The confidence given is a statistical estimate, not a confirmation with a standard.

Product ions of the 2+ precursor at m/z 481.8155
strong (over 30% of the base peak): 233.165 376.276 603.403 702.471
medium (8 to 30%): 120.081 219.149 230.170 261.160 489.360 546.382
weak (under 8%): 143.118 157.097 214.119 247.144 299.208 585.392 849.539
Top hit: LFVGGIK[TMT6plex]
How sure: favoured, 65%
Other candidates: IFVGGIK[TMT6plex] (outside chance, 30%)
Assignments for the first candidate:
376.276 → y1+
489.360 → y2+
546.382 → y3+
603.403 → y4+
702.471 → y5+
849.539 → y6+
261.160 → b2+
585.392 → y4-H2O+
233.165 → a2+
157.097 → VG internal
214.119 → VGG internal
219.149 → FV-CO internal
247.144 → FV internal
120.081 → imm(F)
230.170 → intact tag

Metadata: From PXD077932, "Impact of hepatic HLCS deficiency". The sample originates from Mus musculus. Experimental condition: run type: fraction series; material: liver; genotype: Hlcs floxed; time: 24 h fasted; tmt mix: eGFP-injected control and iCre-injected Hlcs liver knockout; fraction: 9. The digestion used trypsin. Instrument used: Orbitrap Fusion Lumos. Fragmentation used: HCD.